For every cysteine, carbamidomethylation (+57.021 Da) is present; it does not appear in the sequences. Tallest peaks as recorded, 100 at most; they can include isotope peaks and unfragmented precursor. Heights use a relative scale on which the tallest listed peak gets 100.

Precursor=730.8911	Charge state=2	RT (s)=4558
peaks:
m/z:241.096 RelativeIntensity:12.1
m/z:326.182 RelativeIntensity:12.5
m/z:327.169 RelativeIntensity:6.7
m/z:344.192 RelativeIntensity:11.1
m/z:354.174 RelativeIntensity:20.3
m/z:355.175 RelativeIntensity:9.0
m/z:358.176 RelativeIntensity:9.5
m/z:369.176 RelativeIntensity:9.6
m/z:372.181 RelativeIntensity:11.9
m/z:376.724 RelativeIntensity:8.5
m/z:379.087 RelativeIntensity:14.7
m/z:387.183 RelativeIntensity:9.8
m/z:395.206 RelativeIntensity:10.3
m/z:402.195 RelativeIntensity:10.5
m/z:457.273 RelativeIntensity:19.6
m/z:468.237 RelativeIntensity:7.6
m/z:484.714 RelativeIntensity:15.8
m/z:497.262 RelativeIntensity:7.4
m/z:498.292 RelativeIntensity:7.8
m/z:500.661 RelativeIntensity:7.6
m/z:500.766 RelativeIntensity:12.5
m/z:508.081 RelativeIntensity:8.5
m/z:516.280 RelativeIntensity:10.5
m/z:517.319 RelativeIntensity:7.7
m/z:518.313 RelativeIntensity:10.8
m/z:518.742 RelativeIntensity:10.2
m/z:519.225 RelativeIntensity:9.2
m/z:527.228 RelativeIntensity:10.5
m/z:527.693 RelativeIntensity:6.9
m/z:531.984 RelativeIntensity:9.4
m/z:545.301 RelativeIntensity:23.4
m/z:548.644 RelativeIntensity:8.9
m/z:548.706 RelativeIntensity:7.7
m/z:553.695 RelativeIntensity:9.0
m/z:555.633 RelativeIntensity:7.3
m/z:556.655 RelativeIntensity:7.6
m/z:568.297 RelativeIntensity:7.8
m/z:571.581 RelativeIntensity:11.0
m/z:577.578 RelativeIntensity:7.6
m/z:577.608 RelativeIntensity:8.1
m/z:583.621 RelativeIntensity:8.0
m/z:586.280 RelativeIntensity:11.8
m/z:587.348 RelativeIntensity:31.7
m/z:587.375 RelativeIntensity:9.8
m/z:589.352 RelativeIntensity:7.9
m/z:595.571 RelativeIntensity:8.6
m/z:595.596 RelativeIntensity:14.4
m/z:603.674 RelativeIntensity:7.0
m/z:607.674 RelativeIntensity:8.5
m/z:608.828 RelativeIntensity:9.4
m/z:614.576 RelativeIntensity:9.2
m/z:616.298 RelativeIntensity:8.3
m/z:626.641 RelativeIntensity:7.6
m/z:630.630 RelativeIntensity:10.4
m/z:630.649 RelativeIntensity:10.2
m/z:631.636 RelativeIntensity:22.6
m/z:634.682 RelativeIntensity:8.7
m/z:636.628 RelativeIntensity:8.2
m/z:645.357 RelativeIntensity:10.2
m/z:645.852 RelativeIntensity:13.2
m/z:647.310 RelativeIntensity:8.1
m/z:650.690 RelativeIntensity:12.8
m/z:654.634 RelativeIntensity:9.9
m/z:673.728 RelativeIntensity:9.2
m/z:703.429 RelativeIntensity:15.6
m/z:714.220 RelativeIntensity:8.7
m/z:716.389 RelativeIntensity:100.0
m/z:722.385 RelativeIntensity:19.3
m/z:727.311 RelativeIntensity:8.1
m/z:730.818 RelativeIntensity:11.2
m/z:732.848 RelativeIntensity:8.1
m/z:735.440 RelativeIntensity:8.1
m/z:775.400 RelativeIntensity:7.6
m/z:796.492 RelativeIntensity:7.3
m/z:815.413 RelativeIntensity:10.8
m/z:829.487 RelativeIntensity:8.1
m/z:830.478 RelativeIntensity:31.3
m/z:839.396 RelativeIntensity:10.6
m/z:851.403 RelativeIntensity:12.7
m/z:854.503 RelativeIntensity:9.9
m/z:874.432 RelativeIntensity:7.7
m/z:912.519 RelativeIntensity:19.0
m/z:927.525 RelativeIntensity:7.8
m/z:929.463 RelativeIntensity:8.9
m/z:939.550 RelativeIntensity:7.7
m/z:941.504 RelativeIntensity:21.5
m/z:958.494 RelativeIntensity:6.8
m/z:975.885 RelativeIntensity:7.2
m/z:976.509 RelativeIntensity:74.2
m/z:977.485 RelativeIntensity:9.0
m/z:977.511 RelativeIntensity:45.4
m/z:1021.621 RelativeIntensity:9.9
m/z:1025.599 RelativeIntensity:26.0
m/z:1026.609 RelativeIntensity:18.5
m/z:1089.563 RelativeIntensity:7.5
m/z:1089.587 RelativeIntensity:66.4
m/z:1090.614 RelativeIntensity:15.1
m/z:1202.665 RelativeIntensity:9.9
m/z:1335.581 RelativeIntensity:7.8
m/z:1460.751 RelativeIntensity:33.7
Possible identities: {"GNSIIM[Oxidation]LEALERV": "99%"}
Elemental formula: C62H109N17O21S; Calculated mass: 1459.7705 Da; Precursor error: -1.9 ppm; Residues the ladder does not order: G1-N2, A9-V13
Peak annotations:
- 241.096: b3-H2O
- 344.192: a4
- 354.174: b4-H2O
- 355.175: b4-H2O M+1
- 372.181: b4
- 468.237: b5-NH3
- 498.292: y4-H2O
- 545.301: y9++
- 587.348: y5
- 645.357: y11++
- 716.389: y6
- 722.385: precursor-NH3++
- 829.487: y7
- 874.432: b8
- 958.494: y8-H2O
- 976.509: y8
- 977.511: y8 M+1
- 1025.599: y9-CH4SO
- 1026.609: y9-CH4SO M+1
- 1089.587: y9
- 1202.665: y10

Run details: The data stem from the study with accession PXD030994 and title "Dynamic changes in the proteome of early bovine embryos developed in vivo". Sample species: Bos taurus. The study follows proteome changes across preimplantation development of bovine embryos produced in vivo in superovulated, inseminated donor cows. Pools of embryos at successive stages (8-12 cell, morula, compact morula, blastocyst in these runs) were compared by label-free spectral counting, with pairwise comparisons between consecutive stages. Experimental condition: strain: Holstein (donor dams); material: pooled embryos; setting: developed in vivo; time: blastocyst. The digest was prepared with trypsin. Instrument | timsTOF Pro.